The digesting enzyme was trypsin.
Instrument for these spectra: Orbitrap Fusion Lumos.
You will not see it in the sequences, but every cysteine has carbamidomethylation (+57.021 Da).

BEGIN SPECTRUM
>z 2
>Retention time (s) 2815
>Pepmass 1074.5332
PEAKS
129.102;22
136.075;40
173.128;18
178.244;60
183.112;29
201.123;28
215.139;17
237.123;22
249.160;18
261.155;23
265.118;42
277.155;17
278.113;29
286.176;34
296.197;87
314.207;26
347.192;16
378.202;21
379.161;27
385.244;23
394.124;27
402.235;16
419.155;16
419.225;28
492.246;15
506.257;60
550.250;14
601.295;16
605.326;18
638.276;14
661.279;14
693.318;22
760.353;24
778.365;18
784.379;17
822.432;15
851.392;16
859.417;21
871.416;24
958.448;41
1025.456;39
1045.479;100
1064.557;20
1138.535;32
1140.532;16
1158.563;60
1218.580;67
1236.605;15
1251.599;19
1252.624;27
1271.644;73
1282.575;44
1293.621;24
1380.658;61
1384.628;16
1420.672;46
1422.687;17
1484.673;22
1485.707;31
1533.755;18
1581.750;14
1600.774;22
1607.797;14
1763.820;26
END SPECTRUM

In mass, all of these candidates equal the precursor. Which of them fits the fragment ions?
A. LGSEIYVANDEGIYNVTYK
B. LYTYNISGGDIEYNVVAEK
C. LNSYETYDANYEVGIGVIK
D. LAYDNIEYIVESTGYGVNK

B - LYTYNISGGDIEYNVVAEK. b and y ion matches: 2 for A, 9 for B, 0 for C and 1 for D.

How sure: 90%
Fragment matches: 129.102 (y1-H2O), 136.075 (imm Y), 249.160 (a2), 277.155 (b2), 347.192 (y3), 378.202 (b3), 638.276 (b5-NH3), 822.432 (y7), 1064.557 (y9), 1218.580 (y11-H2O), 1236.605 (y11), 1293.621 (y12), 1380.658 (y13), 1607.797 (y15)
Likely co-fragmented peptide: IGDTYITTPIM[Oxidation]MTPEEYR/2 at m/z 1074.01, with 550.250 (b5), 693.318 (y5), 1282.575 (y10), 1484.673 (y12)